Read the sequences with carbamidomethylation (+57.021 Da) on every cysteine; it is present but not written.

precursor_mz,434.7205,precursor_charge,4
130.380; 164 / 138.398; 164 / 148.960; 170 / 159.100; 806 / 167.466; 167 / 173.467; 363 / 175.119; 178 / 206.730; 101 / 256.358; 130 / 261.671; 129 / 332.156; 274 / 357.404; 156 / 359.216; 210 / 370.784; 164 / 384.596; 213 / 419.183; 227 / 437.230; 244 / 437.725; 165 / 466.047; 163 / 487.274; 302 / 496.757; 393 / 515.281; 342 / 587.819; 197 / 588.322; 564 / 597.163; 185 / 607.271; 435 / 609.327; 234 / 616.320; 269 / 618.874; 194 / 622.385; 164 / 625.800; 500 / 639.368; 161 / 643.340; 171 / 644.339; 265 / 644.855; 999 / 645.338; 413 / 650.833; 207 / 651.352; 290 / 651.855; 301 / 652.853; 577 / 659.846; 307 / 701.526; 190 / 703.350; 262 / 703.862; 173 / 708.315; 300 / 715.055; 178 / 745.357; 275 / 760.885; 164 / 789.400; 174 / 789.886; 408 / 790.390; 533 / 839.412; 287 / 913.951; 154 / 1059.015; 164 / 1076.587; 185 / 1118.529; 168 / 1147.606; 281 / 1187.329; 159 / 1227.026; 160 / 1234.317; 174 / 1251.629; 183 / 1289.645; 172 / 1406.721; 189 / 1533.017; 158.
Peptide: QADSTSTRKEEAGSLR, probability 0.99
Chemical formula: C68H118N24O29 | Precursor error: +1.9 ppm | Backbone bonds with an ion: 12 of 15 | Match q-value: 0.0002 | Source protein: G protein-regulated inducer of neurite outgrowth 1 (Gprin1, Q3UNH4) | Taxon: Mus musculus | Precursor neutral mass: 1734.853 Da
Matched peaks:
- 159.100: z1
- 175.119: y1
- 332.156: c3
- 359.216: z3
- 419.183: c4
- 437.230: z8²⁺
- 487.274: z5
- 496.757: c9²⁺
- 515.281: z9²⁺
- 607.271: c6
- 609.327: z11²⁺
- 616.320: z6
- 625.800: c11²⁺
- 659.846: z12²⁺
- 703.350: z13²⁺
- 708.315: c7
- 745.357: z7
- 760.885: z14²⁺
- 789.886: c15²⁺
- 790.390: c15²⁺+i
- 1406.721: z13+H

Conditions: Taxon: Mus musculus. Conditions of this sample: run type: fraction series; strain: C57BL/6; material: hippocampus; extract: synaptosome fraction; treatment: DSSO cross-linking; fraction: SCX fraction 19. Peptides were produced with trypsin as the protease. Fragment spectra were generated by ETD and measured on LTQ Orbitrap Elite.